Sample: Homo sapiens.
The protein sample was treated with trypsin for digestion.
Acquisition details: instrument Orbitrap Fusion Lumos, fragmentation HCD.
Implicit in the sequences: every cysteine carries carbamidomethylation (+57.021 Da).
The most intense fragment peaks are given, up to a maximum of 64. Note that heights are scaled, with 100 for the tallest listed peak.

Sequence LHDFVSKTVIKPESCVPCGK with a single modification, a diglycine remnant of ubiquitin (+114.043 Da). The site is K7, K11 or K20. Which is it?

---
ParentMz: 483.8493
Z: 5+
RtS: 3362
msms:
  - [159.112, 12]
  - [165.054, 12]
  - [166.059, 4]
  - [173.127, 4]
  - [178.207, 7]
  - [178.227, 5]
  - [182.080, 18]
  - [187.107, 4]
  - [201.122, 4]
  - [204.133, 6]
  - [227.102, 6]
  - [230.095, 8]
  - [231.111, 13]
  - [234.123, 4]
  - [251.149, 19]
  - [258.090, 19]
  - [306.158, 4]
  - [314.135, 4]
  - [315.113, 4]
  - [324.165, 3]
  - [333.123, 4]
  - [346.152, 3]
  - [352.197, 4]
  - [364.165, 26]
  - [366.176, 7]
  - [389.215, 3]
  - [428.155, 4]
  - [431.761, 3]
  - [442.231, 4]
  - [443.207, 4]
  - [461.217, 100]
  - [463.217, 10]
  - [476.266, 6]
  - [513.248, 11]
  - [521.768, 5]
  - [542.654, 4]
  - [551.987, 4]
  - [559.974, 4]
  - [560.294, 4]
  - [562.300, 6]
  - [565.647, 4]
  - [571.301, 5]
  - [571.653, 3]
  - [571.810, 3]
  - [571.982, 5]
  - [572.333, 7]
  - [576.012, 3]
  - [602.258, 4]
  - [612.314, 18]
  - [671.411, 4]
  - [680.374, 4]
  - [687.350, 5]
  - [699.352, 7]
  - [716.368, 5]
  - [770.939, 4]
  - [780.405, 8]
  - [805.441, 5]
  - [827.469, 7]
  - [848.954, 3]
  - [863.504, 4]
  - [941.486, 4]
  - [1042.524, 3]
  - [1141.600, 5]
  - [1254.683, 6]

The fragment evidence, b8++ at 521.768, b9++ at 571.301 and b10 at 1254.683, agrees with K7 but not with K11. Localization to K7 is in line with y4++ at 231.111, y3 at 364.165 and y4 at 461.217; localization to K20 is not. K7 bears the modification, and the peptide is LHDFVSK(gg)TVIKPESCVPCGK.

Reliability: almost certain, 99%
Ions assigned:
204.133	y2 +GK
364.165	y3 +C
461.217	y4 +P
231.111	y4++
560.294	y5 +V
687.350	y12++
251.149	b2 +LH
366.176	b3 +D
513.248	b4 +F
612.314	b5 +V
699.352	b6 +S
941.486	b7 +K(gg)
1042.524	b8 +T
521.768	b8++
1141.600	b9 +V
571.301	b9++
1254.683	b10 +I
187.107	y2-NH3
346.152	y3-H2O
443.207	y4-H2O
562.300	b9-H2O++
173.127	int. TV-CO
201.122	int. TV
227.102	int. PE
230.095	int. PC-CO
258.090	int. PC
314.135	int. PES
315.113	int. PCG
442.231	int. KPES